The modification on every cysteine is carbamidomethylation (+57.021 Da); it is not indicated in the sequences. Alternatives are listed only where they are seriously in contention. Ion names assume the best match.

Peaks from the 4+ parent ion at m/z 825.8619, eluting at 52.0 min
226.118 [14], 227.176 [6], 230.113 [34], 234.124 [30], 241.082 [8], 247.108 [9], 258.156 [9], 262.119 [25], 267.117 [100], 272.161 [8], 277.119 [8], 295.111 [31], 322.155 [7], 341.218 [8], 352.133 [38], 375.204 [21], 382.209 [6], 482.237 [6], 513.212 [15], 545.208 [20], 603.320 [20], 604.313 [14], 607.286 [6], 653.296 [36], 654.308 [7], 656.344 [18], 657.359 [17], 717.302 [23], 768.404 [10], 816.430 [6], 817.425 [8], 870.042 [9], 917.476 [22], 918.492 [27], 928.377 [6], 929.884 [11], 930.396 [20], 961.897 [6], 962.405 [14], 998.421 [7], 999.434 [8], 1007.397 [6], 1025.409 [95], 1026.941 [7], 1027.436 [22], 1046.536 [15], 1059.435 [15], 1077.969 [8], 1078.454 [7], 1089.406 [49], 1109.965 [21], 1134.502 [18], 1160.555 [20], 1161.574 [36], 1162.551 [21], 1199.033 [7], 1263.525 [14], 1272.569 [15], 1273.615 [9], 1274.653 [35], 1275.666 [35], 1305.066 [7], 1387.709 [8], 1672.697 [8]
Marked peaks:
mz,ion
322.155,y2
717.302,y5
1089.406,y8
545.208,y8²⁺
961.897,y15²⁺
295.111,b2
352.133,b3
258.156,y2-CH4SO
1025.409,y8-CH4SO
513.212,y8-CH4SO²⁺
1263.525,y10-CH4SO
267.117,a2
272.161,internal-GLT
962.405,y15²⁺ iso1
Proposed peptide: YMGLTQFELTGHSVFDFTHPCDHEEM(+15.99)R
Reliability: 60%
Measured neutral mass: 3299.418 Da
Further peaks fit a co-eluting peptide: NFILDQTNVSAAAQR [z=2] - b2 262.119, b3 375.204, y6 603.320, y8 816.430, y9 917.476

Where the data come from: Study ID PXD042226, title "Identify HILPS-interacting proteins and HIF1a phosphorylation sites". Source organism: Homo sapiens. Experimental condition: material: in vitro kinase reaction (recombinant GST-HIF1a); treatment: kinase: PLK1 K82R (kinase-dead control). The sample was digested using trypsin. The instrument was Q Exactive, and the fragmentation method was HCD.